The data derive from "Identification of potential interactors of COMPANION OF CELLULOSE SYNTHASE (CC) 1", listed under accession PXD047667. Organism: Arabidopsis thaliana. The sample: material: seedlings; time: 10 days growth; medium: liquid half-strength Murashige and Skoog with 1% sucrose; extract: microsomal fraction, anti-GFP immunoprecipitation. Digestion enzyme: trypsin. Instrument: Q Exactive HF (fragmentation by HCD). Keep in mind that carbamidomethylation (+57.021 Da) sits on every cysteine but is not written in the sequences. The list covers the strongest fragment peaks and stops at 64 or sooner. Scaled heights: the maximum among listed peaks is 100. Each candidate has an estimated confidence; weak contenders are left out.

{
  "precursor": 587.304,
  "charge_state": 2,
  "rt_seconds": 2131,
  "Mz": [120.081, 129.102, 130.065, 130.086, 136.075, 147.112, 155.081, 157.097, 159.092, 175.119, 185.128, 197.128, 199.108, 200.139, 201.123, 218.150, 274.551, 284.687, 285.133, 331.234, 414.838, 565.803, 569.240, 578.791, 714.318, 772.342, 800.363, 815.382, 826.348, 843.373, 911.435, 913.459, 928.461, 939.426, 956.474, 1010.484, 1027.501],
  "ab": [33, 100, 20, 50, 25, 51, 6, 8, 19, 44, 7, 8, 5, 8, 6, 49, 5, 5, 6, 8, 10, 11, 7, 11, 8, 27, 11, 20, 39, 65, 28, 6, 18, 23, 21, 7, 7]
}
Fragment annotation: 147.112 [y1 +K]; 218.150 [y2 +A]; 331.234 [y3 +L]; 772.342 [b5]; 843.373 [b6 +A]; 956.474 [b7 +L]; 1027.501 [b8 +A]; 129.102 [y1-H2O]; 130.086 [y1-NH3]; 200.139 [y2-H2O]; 201.123 [y2-NH3]; 569.240 [b4-NH3]; 826.348 [b6-NH3]; 939.426 [b7-NH3]; 1010.484 [b8-NH3]; 815.382 [a6]; 928.461 [a7]; 578.791 [parent-NH3^2]; 185.128 [AL internal]; 159.092 [W immonium]
Match: [Carbamyl]-RQEEWALAK, probability 80%
Measured neutral mass: 1172.593 Da